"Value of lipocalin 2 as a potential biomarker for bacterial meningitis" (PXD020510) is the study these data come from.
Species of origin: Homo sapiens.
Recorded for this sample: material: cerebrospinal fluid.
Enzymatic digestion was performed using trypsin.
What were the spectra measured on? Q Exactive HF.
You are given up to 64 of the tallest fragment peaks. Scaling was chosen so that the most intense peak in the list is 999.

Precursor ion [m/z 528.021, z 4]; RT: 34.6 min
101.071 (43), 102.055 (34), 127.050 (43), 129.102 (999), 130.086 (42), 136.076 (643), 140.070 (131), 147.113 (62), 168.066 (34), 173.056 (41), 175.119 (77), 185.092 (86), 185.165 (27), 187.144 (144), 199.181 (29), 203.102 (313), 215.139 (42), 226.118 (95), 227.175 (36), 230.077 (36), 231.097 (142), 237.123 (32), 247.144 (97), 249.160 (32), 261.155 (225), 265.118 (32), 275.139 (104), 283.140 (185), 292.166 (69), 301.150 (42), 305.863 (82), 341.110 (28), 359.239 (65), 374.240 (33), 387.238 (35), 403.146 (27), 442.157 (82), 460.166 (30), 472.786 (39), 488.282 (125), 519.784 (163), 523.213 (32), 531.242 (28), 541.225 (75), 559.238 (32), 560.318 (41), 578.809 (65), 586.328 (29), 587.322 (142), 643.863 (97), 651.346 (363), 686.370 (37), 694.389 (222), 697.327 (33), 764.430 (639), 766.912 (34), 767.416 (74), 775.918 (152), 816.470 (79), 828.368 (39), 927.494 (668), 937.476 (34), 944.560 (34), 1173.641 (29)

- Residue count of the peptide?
  18 residues in total.

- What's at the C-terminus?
  K, lysine.

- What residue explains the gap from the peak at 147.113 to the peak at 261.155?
  The peaks are 114.042 apart, matching asparagine (N) with residue mass 114.043.

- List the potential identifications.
  TEGDGVYTLNDKKQWINK
Match confidence: 99%

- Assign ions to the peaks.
  147.113 -> y1, 261.155 -> y2, 374.240 -> y3, 560.318 -> y4, 816.470 -> y6, 944.560 -> y7, 472.786 -> y7^2, 1173.641 -> y9, 587.322 -> y9^2, 643.863 -> y10^2, 694.389 -> y11^2, 775.918 -> y12^2, 231.097 -> b2, 403.146 -> b4, 460.166 -> b5, 559.238 -> b6, 129.102 -> y1-H2O, 130.086 -> y1-NH3, 578.809 -> y9-NH3^2, 766.912 -> y12-H2O^2, 442.157 -> b5-H2O, 541.225 -> b6-H2O, 203.102 -> a2, 531.242 -> a6, 230.077 -> internal GDG, 101.071 -> Imm-Q, 102.055 -> Imm-E, 136.076 -> Imm-Y
Likely co-fragmented peptide: KYLYEIAR [z=2] - 175.119 -> y1, 292.166 -> b2, 359.239 -> y3, 488.282 -> y4, 651.346 -> y5, 764.430 -> y6, 927.494 -> y7